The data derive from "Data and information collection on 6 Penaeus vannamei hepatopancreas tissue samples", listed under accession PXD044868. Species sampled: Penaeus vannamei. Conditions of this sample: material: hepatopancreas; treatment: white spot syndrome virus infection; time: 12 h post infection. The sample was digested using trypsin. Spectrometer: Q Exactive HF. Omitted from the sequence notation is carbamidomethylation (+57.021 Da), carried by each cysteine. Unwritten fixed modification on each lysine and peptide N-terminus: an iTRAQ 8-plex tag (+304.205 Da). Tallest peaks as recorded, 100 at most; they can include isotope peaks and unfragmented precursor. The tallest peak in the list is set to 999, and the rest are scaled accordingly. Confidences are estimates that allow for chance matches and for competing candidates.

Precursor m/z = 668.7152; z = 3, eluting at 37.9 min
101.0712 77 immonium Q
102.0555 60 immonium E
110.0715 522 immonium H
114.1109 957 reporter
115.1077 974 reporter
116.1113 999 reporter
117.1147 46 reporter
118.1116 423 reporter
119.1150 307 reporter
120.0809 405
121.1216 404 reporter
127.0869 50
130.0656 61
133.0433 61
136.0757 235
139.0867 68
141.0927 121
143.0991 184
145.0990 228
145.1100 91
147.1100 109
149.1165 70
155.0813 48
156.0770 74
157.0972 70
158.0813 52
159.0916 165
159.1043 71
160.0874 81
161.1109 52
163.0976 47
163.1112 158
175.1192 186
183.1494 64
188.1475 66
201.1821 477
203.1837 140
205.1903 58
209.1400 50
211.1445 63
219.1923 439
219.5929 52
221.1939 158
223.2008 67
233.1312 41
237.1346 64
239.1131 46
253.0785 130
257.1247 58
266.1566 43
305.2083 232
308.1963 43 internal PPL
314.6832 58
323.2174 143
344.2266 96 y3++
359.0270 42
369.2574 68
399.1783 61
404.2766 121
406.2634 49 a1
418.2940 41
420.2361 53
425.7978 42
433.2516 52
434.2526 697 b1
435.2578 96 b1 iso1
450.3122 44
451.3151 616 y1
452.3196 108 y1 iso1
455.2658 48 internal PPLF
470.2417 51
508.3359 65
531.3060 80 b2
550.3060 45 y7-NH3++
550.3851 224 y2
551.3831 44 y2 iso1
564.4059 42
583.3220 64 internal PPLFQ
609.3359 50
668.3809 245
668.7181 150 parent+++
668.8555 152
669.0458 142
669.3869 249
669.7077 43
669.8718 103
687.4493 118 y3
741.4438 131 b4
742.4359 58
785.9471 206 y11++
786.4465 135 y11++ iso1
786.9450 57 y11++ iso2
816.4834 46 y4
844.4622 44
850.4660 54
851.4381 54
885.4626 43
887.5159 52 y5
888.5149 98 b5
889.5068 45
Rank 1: EPPLFQTAEHVK, probability 99%
Error: -3.2 ppm
Matched intensity: 53%
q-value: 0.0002
Protein match: STAM-binding protein-like (C7M84_015727, A0A423SPW0)
Organism: Penaeus vannamei
Residues the ladder does not order: P3-L4, Q6-T7